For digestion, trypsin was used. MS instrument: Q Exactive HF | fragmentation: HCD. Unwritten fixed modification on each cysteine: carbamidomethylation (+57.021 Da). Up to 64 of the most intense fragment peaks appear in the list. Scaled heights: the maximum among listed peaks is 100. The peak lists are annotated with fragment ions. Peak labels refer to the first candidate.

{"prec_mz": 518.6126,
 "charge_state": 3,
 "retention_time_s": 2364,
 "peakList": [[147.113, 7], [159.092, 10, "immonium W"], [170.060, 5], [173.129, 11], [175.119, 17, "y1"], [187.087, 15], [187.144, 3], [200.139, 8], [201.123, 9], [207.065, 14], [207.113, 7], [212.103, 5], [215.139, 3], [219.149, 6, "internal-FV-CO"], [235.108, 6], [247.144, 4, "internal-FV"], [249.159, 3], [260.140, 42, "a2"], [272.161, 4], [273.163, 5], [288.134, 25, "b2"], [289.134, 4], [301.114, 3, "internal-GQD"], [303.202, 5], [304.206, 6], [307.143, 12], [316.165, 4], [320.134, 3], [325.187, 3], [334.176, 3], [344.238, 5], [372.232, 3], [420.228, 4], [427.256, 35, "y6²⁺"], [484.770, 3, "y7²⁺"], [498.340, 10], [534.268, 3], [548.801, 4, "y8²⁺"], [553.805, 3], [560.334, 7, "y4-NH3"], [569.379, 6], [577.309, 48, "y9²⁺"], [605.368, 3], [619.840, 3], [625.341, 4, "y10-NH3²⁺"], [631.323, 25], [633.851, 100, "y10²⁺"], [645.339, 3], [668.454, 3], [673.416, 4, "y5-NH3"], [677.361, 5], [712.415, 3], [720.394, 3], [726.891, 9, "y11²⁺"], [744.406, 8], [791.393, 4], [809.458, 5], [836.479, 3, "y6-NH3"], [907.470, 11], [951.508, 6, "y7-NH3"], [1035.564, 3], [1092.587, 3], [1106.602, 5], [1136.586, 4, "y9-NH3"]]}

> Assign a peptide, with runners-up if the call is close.
TWLGQDYLFVRR, confident, 99%

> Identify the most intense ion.
m/z 633.851 corresponds to y10²⁺, i.e. the last 10 residues (LGQDYLFVRR), charge 2+.

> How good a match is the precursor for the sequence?
Against the calculated m/z of 518.6123, the error is +0.6 ppm.

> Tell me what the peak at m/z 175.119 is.
You are looking at y1 at m/z 175.119, which corresponds to the last residue (R), charge 1+.

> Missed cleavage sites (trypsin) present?
1; cleavage was missed after R11.